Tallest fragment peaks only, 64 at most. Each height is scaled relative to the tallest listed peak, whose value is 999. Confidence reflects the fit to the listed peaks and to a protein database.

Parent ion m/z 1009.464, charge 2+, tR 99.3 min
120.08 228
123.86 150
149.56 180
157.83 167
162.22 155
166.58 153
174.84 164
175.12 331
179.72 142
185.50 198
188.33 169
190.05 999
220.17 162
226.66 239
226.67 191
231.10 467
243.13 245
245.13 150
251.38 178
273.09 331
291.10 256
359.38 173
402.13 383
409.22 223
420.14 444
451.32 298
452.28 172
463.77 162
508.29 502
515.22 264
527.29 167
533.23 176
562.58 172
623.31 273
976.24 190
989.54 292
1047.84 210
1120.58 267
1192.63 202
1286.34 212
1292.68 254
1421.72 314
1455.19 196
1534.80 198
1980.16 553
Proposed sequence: [+42.0106]-M[+15.9949]TELETAM[+15.9949]GMIIDVFSR [75%]; else [+42.0106]-M[+15.9949]TELETAMGM[+15.9949]IIDVFSR [25%]
These differ only in where the modification sits.
Protein: Protein S100-P (S100P, P25815)
Location: 1-17
Taxon: Homo sapiens
Peak identities, taking the likeliest candidate:
* 120.08 = imm F
* 175.12 = y1
* 190.05 = b1
* 245.13 = y2-NH3
* 273.09 = b2-H2O
* 291.10 = b2
* 402.13 = b3-H2O
* 409.22 = y3
* 420.14 = b3
* 508.29 = y4
* 515.22 = b4-H2O
* 533.23 = b4
* 623.31 = y5
* 1120.58 = y10-CH4SO
* 1534.80 = y14-CH4SO

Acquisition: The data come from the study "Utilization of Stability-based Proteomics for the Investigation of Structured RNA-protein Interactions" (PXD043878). The biological material was derived from Homo sapiens. Sample details: strain: LNCaP; material: nuclear lysate. Enzymatic digestion was performed using trypsin. For these measurements the instrument was Orbitrap Exploris 480 and fragmentation was done by HCD.